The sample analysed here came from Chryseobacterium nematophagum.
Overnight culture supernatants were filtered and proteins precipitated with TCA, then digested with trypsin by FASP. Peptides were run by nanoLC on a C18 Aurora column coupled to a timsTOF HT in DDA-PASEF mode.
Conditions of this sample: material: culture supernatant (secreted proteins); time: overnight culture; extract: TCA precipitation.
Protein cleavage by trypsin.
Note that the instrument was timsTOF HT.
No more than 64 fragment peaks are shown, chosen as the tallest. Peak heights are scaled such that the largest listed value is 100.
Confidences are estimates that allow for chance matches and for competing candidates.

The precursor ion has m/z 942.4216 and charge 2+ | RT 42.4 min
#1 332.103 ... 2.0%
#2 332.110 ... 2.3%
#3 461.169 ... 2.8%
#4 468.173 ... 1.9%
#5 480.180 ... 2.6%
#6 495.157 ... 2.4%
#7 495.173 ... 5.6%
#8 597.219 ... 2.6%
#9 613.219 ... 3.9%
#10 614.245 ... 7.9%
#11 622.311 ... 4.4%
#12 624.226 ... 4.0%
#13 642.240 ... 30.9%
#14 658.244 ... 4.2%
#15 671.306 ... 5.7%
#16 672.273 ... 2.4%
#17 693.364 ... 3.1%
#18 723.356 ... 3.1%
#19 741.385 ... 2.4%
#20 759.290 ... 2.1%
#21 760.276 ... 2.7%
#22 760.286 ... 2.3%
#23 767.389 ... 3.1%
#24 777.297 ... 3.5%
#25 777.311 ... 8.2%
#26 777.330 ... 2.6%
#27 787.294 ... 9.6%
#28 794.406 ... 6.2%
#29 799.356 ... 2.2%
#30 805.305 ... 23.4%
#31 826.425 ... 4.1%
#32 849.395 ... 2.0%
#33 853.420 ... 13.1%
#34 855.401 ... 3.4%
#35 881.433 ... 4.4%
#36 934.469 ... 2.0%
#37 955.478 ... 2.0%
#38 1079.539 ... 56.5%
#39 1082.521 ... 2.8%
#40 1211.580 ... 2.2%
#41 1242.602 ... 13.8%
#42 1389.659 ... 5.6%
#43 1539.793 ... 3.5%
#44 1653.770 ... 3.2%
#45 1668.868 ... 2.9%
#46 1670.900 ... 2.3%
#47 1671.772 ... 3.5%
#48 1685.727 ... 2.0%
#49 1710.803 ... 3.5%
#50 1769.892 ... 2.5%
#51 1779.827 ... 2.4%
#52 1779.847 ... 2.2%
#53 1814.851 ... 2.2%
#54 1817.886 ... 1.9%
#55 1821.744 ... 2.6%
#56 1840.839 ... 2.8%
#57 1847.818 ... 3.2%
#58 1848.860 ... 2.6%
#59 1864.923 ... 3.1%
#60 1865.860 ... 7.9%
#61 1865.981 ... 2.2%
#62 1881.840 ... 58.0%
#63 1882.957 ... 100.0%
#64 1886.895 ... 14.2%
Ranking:
* YSDEFYPTSTGDNFIK, probability 90%
Modified residues: none
Elemental formula: C86H118N18O30
Precursor error: +1.3 ppm
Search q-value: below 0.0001
Residues whose order the peaks leave open: Y1-E4, P7-T8, G11-K16
Interpreted peaks:
#1 332.103 ... 2.0% (?)
#2 332.110 ... 2.3% (internal-SDE)
#3 461.169 ... 2.8% (?)
#4 468.173 ... 1.9% (?)
#5 480.180 ... 2.6% (?)
#6 495.157 ... 2.4% (?)
#7 495.173 ... 5.6% (b4)
#8 597.219 ... 2.6% (?)
#9 613.219 ... 3.9% (?)
#10 614.245 ... 7.9% (a5)
#11 622.311 ... 4.4% (?)
#12 624.226 ... 4.0% (b5-H2O)
#13 642.240 ... 30.9% (b5)
#14 658.244 ... 4.2% (?)
#15 671.306 ... 5.7% (?)
#16 672.273 ... 2.4% (?)
#17 693.364 ... 3.1% (y6)
#18 723.356 ... 3.1% (?)
#19 741.385 ... 2.4% (?)
#20 759.290 ... 2.1% (?)
#21 760.276 ... 2.7% (?)
#22 760.286 ... 2.3% (?)
#23 767.389 ... 3.1% (?)
#24 777.297 ... 3.5% (?)
#25 777.311 ... 8.2% (a6)
#26 777.330 ... 2.6% (?)
#27 787.294 ... 9.6% (b6-H2O)
#28 794.406 ... 6.2% (y7)
#29 799.356 ... 2.2% (?)
#30 805.305 ... 23.4% (b6)
#31 826.425 ... 4.1% (?)
#32 849.395 ... 2.0% (?)
#33 853.420 ... 13.1% (?)
#34 855.401 ... 3.4% (?)
#35 881.433 ... 4.4% (y8)
#36 934.469 ... 2.0% (?)
#37 955.478 ... 2.0% (?)
#38 1079.539 ... 56.5% (y10)
#39 1082.521 ... 2.8% (?)
#40 1211.580 ... 2.2% (?)
#41 1242.602 ... 13.8% (y11)
#42 1389.659 ... 5.6% (y12)
#43 1539.793 ... 3.5% (?)
#44 1653.770 ... 3.2% (?)
#45 1668.868 ... 2.9% (?)
#46 1670.900 ... 2.3% (?)
#47 1671.772 ... 3.5% (?)
#48 1685.727 ... 2.0% (?)
#49 1710.803 ... 3.5% (?)
#50 1769.892 ... 2.5% (?)
#51 1779.827 ... 2.4% (?)
#52 1779.847 ... 2.2% (?)
#53 1814.851 ... 2.2% (?)
#54 1817.886 ... 1.9% (?)
#55 1821.744 ... 2.6% (?)
#56 1840.839 ... 2.8% (?)
#57 1847.818 ... 3.2% (?)
#58 1848.860 ... 2.6% (?)
#59 1864.923 ... 3.1% (?)
#60 1865.860 ... 7.9% (?)
#61 1865.981 ... 2.2% (?)
#62 1881.840 ... 58.0% (?)
#63 1882.957 ... 100.0% (?)
#64 1886.895 ... 14.2% (?)